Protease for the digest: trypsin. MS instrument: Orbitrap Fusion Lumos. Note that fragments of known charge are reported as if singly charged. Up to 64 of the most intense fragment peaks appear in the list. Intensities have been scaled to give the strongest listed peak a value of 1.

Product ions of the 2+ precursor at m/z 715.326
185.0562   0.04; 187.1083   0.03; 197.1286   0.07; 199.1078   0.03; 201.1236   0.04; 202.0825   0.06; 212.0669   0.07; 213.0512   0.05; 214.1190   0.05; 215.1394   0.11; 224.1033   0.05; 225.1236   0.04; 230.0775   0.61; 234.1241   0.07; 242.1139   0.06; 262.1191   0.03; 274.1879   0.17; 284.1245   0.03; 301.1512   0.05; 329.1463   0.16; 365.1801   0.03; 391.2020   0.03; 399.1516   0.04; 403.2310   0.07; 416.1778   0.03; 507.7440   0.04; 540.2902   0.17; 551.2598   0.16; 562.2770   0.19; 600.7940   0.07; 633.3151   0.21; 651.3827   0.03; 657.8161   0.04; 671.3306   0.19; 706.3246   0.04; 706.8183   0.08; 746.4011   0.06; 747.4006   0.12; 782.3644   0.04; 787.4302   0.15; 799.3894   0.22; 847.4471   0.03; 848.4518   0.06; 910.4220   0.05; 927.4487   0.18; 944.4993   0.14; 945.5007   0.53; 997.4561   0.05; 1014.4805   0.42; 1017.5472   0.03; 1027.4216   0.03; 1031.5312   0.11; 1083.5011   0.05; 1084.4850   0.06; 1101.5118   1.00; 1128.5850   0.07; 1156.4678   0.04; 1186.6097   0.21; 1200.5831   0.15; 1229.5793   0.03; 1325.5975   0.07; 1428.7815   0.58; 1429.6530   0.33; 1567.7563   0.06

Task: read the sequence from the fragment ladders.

The precursor appears at m/z 715.326 with charge 2+; its neutral mass is 1428.637 Da.

y-ion ladder, read starting at the C-terminus, from H2O plus a proton (19.018):
y2 274.1879: +255.1701 = maybe R + V; order not shown
y3 403.2310: +129.0431 = E
y4 540.2902: +137.0592 = H
y5 671.3306: +131.0404 = M
y6 799.3894: +128.0588 = Q
y7 927.4487: +128.0593 = Q
y8 1014.4805: +87.0318 = S
y9 1101.5118: +87.0313 = S
y10 1200.5831: +99.0713 = V
The whole peptide (MH+) lies 229.06 above the last y ion, matching maybe D + N; order not shown

The b ladder begins at 1.007 (a proton) and is read from the N-terminus:
b2 230.0775: +229.0702 = maybe D + N; order not shown
b3 329.1463: +99.0688 = V
b4 416.1778: +87.0315 = S
b ion 1027.4216: +611.2438 = a gap (residues unknown)
b ion 1156.4678: +129.0462 = E
Last b ion to whole peptide (MH+, less water): 255.17 = maybe R + V; order not shown

Sequence with mass gaps: [229.0702 Da]VSSQQMHE[255.1701 Da].

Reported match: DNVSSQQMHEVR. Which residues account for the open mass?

The gap of 229.0702 is DN, calculated 229.070.
The gap of 255.1701 is VR, calculated 255.170.
Peptide mass: 1428.642 Da (calculated).

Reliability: near certain
Assigned peaks:
VS internal 187.1083
a2 202.0825
b2-H2O 212.0669
b2-NH3 213.0512
NV internal 214.1190
b2 230.0775
y2 274.1879
a3 301.1512
b3 329.1463
b4-NH3 399.1516
y3 403.2310
b4 416.1778
y8 2+ 507.7440
y4 540.2902
y9 2+ 551.2598
y10 2+ 600.7940
y11 2+ 657.8161
y5 671.3306
precursor-H2O 2+ 706.3246
precursor-NH3 2+ 706.8183
y6-NH3 782.3644
y6 799.3894
y7-NH3 910.4220
y7 927.4487
y8-NH3 997.4561
y8 1014.4805
b9 1027.4216
y9-H2O 1083.5011
y9-NH3 1084.4850
y9 1101.5118
b10 1156.4678
y10 1200.5831
precursor 1429.6530